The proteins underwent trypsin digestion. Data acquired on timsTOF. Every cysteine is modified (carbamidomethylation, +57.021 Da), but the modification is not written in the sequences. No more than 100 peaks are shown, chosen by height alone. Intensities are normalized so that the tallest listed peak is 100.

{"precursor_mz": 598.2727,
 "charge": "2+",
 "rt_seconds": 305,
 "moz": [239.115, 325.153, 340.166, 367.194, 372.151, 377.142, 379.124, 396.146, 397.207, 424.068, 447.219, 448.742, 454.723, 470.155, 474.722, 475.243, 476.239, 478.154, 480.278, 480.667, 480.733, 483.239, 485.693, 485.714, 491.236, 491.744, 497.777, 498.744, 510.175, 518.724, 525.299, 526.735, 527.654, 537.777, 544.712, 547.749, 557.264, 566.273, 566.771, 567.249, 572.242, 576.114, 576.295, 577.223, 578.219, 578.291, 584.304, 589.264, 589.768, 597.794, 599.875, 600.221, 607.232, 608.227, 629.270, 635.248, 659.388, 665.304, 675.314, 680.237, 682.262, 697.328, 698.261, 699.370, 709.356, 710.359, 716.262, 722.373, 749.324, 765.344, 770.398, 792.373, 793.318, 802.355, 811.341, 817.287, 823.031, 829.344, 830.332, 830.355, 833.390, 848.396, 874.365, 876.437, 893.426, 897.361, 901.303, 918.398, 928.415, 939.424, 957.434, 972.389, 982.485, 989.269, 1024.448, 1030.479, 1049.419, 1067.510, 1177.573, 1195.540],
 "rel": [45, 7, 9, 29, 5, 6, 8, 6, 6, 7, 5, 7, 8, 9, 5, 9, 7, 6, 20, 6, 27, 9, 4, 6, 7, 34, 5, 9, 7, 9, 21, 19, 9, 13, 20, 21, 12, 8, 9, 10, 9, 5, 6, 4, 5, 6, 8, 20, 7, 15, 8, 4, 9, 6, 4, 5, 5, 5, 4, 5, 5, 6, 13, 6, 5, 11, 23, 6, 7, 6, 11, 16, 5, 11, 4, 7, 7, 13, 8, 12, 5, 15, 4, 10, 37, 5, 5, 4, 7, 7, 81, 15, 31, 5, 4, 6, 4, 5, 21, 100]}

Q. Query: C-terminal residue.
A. Lysine (K).

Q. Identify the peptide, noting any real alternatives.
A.
- THTM[Oxidation]GGDLYGK	99%

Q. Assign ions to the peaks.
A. 367.194 = y3; 480.278 = y4; 709.356 = y7; 957.434 = y9; 547.749 = y10^2; 239.115 = b2; 340.166 = b3; 716.262 = b7; 829.344 = b8; 1049.419 = b10; 578.291 = y5-NH3; 893.426 = y9-CH4SO; 939.424 = y9-H2O; 698.261 = b7-H2O; 765.344 = b8-CH4SO; 811.341 = b8-H2O; 928.415 = b9-CH4SO; 566.273 = parent-CH4SO^2; 589.264 = parent-H2O^2; 1195.540 = parent; 566.771 = parent-CH4SO^2 M+1; 589.768 = parent-H2O^2 M+1; 830.355 = b8 M+1

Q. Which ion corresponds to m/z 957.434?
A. The peak at m/z 957.434 is y9: the last 9 residues (TMGGDLYGK), charge 1+.

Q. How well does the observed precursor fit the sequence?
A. By calculation the m/z is 598.2742, which means an error of -2.6 ppm.